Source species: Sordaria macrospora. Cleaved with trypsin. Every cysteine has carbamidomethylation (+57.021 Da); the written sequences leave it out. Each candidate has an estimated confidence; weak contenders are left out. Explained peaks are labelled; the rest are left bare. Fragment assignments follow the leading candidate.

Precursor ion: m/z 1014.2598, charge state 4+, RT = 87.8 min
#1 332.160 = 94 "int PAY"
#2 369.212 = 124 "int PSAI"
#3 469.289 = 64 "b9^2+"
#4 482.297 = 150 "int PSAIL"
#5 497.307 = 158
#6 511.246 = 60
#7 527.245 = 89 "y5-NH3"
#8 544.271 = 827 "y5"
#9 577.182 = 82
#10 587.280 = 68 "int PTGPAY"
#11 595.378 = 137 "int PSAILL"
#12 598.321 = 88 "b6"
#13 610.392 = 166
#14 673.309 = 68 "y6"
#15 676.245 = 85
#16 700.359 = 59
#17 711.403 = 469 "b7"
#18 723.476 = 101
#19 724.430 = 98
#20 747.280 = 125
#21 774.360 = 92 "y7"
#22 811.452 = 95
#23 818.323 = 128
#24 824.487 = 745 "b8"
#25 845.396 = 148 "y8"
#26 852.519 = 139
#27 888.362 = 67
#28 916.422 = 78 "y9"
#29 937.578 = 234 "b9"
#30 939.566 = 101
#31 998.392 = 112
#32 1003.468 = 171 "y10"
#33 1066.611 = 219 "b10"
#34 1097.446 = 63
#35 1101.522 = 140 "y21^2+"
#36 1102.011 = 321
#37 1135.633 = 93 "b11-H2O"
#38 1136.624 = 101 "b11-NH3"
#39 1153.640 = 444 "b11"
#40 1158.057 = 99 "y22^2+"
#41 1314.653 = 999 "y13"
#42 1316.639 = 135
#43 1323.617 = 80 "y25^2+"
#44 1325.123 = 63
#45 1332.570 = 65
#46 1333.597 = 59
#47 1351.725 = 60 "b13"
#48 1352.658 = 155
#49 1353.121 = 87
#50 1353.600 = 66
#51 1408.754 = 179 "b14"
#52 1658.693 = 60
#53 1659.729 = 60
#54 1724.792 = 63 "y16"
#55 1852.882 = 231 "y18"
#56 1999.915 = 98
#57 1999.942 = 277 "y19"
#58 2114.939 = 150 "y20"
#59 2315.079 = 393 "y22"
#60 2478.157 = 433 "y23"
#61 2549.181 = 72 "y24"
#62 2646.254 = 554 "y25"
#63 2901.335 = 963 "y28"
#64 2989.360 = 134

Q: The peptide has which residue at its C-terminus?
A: Residue: lysine (K).

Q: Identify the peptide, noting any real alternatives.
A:
1) DVKPSAILLESPTGPAYLSDFGASWHPTLSAATEPADNK (prob. 0.99)

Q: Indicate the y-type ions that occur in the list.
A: y5, y6, y7, y8, y9, y10, y13, y16, y18, y19, y20, y21, y22, y23, y24, y25 and y28.